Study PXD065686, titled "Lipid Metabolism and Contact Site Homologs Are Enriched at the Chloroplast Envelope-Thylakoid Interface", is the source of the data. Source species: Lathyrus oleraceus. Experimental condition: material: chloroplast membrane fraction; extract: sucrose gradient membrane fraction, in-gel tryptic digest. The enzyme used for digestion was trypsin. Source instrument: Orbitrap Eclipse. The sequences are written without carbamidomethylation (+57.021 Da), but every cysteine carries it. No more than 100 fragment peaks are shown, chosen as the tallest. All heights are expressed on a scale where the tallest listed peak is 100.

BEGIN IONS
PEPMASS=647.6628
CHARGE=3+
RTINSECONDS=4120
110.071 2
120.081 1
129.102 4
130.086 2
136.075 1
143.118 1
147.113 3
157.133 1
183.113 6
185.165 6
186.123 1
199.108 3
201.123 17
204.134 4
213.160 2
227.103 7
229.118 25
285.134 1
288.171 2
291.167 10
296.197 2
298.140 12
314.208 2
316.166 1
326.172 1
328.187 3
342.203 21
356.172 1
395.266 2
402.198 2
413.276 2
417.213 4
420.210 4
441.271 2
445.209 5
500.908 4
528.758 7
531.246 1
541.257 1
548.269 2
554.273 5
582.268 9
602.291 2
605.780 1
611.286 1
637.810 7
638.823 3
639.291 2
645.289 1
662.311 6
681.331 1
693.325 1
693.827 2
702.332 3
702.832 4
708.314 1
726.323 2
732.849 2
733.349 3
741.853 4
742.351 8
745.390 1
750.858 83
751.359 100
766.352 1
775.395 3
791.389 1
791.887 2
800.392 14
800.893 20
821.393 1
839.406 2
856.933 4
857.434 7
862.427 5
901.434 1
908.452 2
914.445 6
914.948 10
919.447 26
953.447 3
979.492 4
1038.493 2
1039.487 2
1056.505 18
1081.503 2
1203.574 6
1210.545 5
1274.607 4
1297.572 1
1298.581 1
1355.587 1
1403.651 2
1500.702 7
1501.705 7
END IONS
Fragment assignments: y1 +K 147.113; y2 +G 204.134; y3 +S 291.167; y4 +E 420.210; y5 +Q 548.269; y6 +N 662.311; y7 +I 775.395; y8 +S 862.427; y9 +G 919.447; y10 +H 1056.505; y10²⁺ 528.758; y11 +F 1203.574; y11²⁺ 602.291; y12 +A 1274.607; y12²⁺ 637.810; y13 +E 1403.651; y13²⁺ 702.332; y14 +P 1500.702; y14²⁺ 750.858; y15²⁺ +V 800.392; y16²⁺ +I 856.933; y17²⁺ +D 914.445; b2 +ID 229.118; b3 +I 342.203; b4 +V 441.271; y1-H2O 129.102; y1-NH3 130.086; y2-H2O 186.123; y4-H2O 402.198; y5-NH3 531.246; y6-NH3 645.289; y9-H2O 901.434; y10-H2O 1038.493; y10-NH3 1039.487; y13-H2O²⁺ 693.325; y14-H2O²⁺ 741.853; y14-NH3²⁺ 742.351; y15-H2O²⁺ 791.389; a2 201.123; a3 314.208; a4 413.276; internal-IV-CO 185.165; internal-PE-CO 199.108; internal-IV 213.160; internal-PE 227.103; internal-FH 285.134; internal-PEA 298.140; internal-VPE 326.172; internal-DIV 328.187; internal-AFH 356.172; internal-PEAF 445.209; internal-PEAFH 582.268; internal-PEAFHG 639.291; H immonium 110.071; F immonium 120.081; y13-H2O²⁺ 13C 693.827; y13²⁺ 13C 702.832; y14²⁺ 13C 751.359; y15²⁺ 13C 800.893; y16²⁺ 13C 857.434; y17²⁺ 13C 914.948; y14 13C 1501.705
What it could be:
- IDIVPEAFHGSINQESGK (prob. 0.99)
Calculated mass: 1939.9640 Da
Mass error: +1.3 ppm
Matched intensity: 88%
Bonds covered: 17 of 17
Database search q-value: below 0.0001
Protein: Uncharacterized protein (KIW84_013052, A0A9D5GXH4)
Taxon: Pisum sativum
Neutral mass: 1939.967 Da